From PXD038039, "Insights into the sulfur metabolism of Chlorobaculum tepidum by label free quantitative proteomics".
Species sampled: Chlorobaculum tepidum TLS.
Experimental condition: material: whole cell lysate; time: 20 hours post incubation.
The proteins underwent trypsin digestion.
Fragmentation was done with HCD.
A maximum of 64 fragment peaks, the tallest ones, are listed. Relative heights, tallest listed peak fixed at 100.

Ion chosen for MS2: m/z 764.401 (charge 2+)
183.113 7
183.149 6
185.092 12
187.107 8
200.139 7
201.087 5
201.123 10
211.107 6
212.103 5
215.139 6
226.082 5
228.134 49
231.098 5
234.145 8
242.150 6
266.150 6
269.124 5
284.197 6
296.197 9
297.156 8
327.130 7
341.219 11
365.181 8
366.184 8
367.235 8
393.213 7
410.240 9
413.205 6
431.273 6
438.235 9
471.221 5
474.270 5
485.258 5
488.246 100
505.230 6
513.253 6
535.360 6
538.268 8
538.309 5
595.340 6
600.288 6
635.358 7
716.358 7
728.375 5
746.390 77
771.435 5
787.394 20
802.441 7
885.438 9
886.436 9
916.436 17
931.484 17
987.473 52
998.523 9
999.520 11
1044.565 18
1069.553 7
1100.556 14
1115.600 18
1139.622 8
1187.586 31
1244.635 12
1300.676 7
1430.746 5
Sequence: LNISIAEAIDPSER (prob. 99%)
Elemental formula: C65H110N18O24; Calculated monoisotopic mass: 1526.7940 Da; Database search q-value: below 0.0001; Order taken from the database: L1-N2, I9-D10, P11-R14
Interpreted peaks: 488.246 (y4); 716.358 (y6); 787.394 (y7); 916.436 (y8); 987.473 (y9); 1100.556 (y10); 1187.586 (y11); 1300.676 (y12); 228.134 (b2); 341.219 (b3); 471.221 (y4-NH3); 211.107 (b2-NH3); 410.240 (b4-H2O); 595.340 (b6-NH3); 200.139 (a2); 183.113 (int(IS-H2O)); 185.092 (int(PS)); 201.087 (int(AE)); 201.123 (int(IS)); 413.205 (int(IDPS))